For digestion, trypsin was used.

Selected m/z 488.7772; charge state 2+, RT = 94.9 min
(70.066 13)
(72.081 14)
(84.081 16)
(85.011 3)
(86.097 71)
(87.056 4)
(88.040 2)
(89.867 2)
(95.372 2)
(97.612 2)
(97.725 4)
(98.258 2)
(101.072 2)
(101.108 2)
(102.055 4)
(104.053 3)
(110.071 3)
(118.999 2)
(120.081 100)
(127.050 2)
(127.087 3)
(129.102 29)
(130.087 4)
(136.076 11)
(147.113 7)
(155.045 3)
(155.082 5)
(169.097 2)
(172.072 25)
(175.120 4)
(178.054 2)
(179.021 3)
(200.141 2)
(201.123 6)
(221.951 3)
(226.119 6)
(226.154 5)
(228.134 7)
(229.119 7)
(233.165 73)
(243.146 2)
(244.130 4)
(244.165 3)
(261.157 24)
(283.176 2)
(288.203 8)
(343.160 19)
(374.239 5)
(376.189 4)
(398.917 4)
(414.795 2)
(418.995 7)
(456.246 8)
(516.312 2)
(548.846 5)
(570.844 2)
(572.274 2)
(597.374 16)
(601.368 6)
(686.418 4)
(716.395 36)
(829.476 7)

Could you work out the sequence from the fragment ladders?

The 2+ precursor at m/z 488.7772 corresponds to a neutral mass of 975.540 Da.

In the y series, reading runs from the C-terminus and begins at water plus a proton (19.018):
y1 147.113: +128.095 = K
y3 374.239: +227.126 = a gap consistent with A + R, or L/I + N, or Q + V
y5 601.368: +227.129 = a gap consistent with A + R, or L/I + N, or Q + V
y7 829.476: +228.108 = a gap consistent with D + L/I, or E + V, or M + P
Last y ion to whole peptide (MH+): 147.07 = F

For the b series, read from the N-terminus and start from a proton (1.007):
b2 261.157: +260.150 = a gap consistent with F + L/I
b3 376.189: +115.032 = D
b? 716.395: +340.206 = a stretch that the mass alone does not identify
From the end of the b ladder to the whole peptide (MH+, less water): 242.14 = a gap consistent with E + L/I, or K + N

The complement of y 829.476 lies 113.08 from b 261.157: L/I
The complement of y 374.239 lies 113.08 from b 716.395: L/I
The complement of y 147.113 lies 114.05 from b 716.395: N

That gives FLD[227.129 Da]LNK; these steps do not settle the rest. L stands for leucine or isoleucine, which have the same mass.

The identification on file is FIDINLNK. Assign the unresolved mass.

- IN: calculated 227.127, observed 227.129
The whole peptide comes to 975.539 Da, against 975.540 measured.

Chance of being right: 99%
Ions assigned: 84.081: immonium K-NH3, 86.097: immonium L/I, 87.056: immonium N, 88.040: immonium D, 101.108: immonium K, 120.081: immonium F, 129.102: y1-H2O+, 130.087: y1-NH3+, 147.113: y1+, 200.141: int. IN-CO, 201.123: int. ID-CO, 228.134: int. IN, 229.119: int. ID, 233.165: a2+, 243.146: b2-H2O+, 244.130: y2-NH3+, 261.157: b2+, 343.160: int. DIN, 374.239: y3+, 376.189: b3+, 456.246: int. IDIN, 601.368: y5+, 716.395: b6+, 829.476: y7+